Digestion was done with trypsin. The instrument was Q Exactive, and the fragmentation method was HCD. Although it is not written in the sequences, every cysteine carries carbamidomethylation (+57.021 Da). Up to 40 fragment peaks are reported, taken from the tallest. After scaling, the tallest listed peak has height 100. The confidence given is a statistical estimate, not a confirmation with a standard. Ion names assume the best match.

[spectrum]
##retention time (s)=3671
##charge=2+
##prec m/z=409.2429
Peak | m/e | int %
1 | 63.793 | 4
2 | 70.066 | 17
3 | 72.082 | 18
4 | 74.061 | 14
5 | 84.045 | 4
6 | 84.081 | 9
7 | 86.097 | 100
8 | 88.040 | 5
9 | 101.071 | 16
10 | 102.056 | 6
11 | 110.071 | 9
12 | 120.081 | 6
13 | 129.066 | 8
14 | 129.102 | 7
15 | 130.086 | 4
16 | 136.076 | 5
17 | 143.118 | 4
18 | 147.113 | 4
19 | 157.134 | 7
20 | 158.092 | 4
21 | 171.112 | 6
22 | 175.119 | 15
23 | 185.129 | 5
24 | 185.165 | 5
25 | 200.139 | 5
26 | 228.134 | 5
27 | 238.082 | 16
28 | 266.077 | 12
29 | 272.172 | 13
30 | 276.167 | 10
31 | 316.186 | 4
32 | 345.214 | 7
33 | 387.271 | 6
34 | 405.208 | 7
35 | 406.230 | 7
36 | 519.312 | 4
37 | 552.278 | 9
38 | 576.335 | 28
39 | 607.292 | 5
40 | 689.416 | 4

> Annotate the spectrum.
[(147.113, "y1"), (406.230, "y4"), (519.312, "y5"), (576.335, "y6"), (689.416, "y7"), (345.214, "y7 2+"), (129.066, "b2"), (129.102, "y1-H2O"), (130.086, "y1-NH3"), (101.071, "a2"), (143.118, "int(IG-CO)"), (157.134, "int(AI-CO)"), (171.112, "int(IG)"), (185.129, "int(AI)"), (74.061, "Imm-T"), (84.081, "Imm-K-NH3"), (86.097, "Imm-L/I")]

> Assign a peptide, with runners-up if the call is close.
- GAIGLTGTK (0.99)

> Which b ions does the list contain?
b2.

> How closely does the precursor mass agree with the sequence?
The calculated value is m/z 409.2425, and the resulting error is +0.9 ppm.

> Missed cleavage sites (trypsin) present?
None were missed.

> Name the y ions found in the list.
y1, y4, y5, y6 and y7.